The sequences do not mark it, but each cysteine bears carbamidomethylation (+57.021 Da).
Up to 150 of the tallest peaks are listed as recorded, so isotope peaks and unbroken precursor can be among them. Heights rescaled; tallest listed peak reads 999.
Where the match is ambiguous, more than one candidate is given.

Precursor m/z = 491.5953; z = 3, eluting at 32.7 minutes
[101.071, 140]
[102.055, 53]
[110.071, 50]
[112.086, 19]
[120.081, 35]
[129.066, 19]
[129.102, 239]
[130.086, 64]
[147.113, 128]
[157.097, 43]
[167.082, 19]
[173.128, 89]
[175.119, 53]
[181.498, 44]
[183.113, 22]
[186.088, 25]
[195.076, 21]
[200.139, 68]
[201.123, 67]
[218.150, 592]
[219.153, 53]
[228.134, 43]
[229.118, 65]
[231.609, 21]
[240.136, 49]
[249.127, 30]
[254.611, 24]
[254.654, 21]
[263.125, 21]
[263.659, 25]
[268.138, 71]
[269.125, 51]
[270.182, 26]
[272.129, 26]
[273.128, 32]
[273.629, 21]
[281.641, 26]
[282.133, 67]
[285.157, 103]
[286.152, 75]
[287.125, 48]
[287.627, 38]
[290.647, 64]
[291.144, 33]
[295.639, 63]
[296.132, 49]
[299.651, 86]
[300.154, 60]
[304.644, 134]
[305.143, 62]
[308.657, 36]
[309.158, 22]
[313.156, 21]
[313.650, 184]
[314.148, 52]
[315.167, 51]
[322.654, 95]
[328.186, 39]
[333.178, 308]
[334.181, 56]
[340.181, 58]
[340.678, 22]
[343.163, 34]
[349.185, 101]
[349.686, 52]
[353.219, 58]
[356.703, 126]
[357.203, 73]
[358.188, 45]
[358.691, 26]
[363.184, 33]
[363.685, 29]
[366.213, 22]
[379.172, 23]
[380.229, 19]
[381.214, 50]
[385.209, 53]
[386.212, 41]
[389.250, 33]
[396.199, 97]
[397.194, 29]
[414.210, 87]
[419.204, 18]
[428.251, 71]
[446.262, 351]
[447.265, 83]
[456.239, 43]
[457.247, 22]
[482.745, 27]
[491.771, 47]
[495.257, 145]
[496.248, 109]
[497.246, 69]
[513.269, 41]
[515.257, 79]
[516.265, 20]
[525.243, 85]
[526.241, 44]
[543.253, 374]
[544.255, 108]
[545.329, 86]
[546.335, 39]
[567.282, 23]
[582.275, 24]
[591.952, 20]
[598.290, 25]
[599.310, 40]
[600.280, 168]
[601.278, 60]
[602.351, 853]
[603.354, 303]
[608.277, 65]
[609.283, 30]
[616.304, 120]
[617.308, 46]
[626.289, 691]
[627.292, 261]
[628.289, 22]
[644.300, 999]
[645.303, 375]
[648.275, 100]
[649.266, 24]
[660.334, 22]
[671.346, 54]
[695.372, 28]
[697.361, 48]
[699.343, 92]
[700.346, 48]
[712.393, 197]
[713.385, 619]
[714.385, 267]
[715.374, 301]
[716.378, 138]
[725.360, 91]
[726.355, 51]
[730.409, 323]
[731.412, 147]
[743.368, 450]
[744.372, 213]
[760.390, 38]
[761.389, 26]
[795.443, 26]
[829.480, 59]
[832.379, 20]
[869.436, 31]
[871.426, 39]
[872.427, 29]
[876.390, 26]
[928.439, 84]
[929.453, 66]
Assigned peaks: [(147.113, "y1 +K"), (218.150, "y2 +A"), (333.178, "y3 +D"), (446.262, "y4 +L"), (545.329, "y5 +V"), (602.351, "y6 +G"), (730.409, "y7 +Q"), (829.480, "y8 +V"), (286.152, "b2 +ER"), (414.210, "b3 +Q"), (543.253, "b4 +E"), (272.129, "b4^2"), (644.300, "b5 +T"), (322.654, "b5^2"), (743.368, "b6 +V"), (871.426, "b7 +Q"), (129.102, "y1-H2O"), (130.086, "y1-NH3"), (200.139, "y2-H2O"), (201.123, "y2-NH3"), (315.167, "y3-H2O"), (428.251, "y4-H2O"), (712.393, "y7-H2O"), (713.385, "y7-NH3"), (356.703, "y7-H2O^2"), (268.138, "b2-H2O"), (269.125, "b2-NH3"), (396.199, "b3-H2O"), (525.243, "b4-H2O"), (263.125, "b4-H2O^2"), (626.289, "b5-H2O"), (313.650, "b5-H2O^2"), (725.360, "b6-H2O"), (363.184, "b6-H2O^2"), (102.055, "a1"), (515.257, "a4"), (616.304, "a5"), (715.374, "a6"), (157.097, "GV internal"), (186.088, "QG internal"), (228.134, "VQ internal"), (229.118, "LD internal"), (270.182, "GVL internal"), (285.157, "VQG internal"), (300.154, "LDA internal"), (328.186, "VLD internal"), (385.209, "GVLD internal"), (101.071, "Imm-Q"), (112.086, "Imm-R-NH3"), (219.153, "y2 13C"), (334.181, "y3 13C"), (357.203, "y7-H2O^2 13C"), (363.685, "b6-H2O^2 13C"), (447.265, "y4 13C"), (516.265, "a4 13C"), (544.255, "b4 13C"), (546.335, "y5 13C"), (603.354, "y6 13C"), (617.308, "a5 13C"), (627.292, "b5-H2O 13C"), (628.289, "b5-H2O 13C2"), (645.303, "b5 13C"), (714.385, "y7-NH3 13C"), (716.378, "a6 13C"), (731.412, "y7 13C"), (744.372, "b6 13C"), (872.427, "b7 13C")]
Putative peptide: ERQETVQGVLDAK (confidence 99%)
Mods: none | Molecular formula: C61H105N19O23 | Calculated monoisotopic mass: 1471.7631 Da | Explained intensity: 75% | Bond coverage: 11 of 12 | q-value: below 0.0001 | Residues whose order the peaks leave open: E1-R2

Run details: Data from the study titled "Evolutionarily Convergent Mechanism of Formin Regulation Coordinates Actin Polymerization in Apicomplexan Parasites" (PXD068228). The sample originates from Toxoplasma gondii ME49. Experimental condition: strain: ME49; extract: in-gel tryptic digest. Cleavage enzyme: trypsin. The instrument used was Orbitrap Eclipse.